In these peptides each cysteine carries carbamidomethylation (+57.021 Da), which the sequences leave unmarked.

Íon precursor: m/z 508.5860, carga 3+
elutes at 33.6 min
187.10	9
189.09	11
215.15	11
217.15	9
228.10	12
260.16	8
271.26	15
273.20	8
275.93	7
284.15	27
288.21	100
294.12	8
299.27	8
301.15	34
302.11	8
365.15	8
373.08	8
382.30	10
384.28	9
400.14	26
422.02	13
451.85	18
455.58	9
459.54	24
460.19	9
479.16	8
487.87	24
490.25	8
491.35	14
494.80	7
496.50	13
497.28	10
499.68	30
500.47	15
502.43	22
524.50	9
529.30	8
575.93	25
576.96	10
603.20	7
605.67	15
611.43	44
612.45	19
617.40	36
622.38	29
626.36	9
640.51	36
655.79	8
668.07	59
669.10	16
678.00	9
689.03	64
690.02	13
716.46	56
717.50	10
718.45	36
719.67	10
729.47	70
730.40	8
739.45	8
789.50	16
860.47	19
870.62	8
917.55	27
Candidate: FPERENEISGAFK (very likely, 90%)
Modified residues: none; Chemical formula: C68H102N18O22; Calculated monoisotopic mass: 1522.7416 Da; Precursor error: -3.6 ppm; Intensity explained: 17%; Organism: Cutibacterium granulosum; Neutral mass: 1522.736 Da; Order taken from the database: R4-E7, I8-G10, F12-K13
What each peak is:
  217.15 a2
  294.12 y2
  365.15 y3
  451.85 b7++
  491.35 y5-H2O
  575.93 y10++
  622.38 y6
  640.51 y11++
  689.03 y12++

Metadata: Derived from Cutibacterium granulosum DSM 20700. Digestion protease: trypsin. Tandem mass spectra were obtained on Orbitrap Fusion Lumos by means of CID fragmentation. Fragment tolerance: 0.5 m/z.